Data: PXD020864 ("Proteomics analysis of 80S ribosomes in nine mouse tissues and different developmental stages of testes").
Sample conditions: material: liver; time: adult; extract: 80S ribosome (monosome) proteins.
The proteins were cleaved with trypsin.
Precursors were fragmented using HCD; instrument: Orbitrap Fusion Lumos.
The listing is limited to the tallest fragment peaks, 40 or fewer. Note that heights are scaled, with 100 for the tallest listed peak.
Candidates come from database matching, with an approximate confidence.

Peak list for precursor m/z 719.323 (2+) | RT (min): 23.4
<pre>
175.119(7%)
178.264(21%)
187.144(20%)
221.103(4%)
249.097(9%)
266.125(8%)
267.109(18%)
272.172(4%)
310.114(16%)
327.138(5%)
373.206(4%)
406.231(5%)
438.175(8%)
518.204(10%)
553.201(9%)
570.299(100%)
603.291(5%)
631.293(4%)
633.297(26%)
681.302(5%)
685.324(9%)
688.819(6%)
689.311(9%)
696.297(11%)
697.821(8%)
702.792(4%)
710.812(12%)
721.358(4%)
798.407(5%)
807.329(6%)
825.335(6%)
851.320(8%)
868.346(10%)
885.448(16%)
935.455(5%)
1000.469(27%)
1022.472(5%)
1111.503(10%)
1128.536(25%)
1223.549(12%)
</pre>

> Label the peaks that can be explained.
y1+	175.119
internal HQ	266.125
y2+	272.172
b2+	310.114
b3+	438.175
b4+	553.201
y5+	570.299
y11++	633.297
y6+	685.324
parent-NH3++	710.812
y7+	798.407
b7-NH3+	851.320
b7+	868.346
y8+	885.448
y9+	1000.469
y10-NH3+	1111.503
y10+	1128.536

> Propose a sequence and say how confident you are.
[Carbamyl]-EHQDSLDPNSPR, probability 0.90

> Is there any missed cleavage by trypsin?
Missed sites: 0.

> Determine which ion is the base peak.
That peak, m/z 570.299, is y5+: the last 5 residues (PNSPR), charge 1+.

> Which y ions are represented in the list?
y1, y2, y5, y6, y7, y8, y9, y10 and y11.

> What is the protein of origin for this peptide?
Cytochrome P450 2F2 (Cyp2f2, P33267), residues 251 to 262.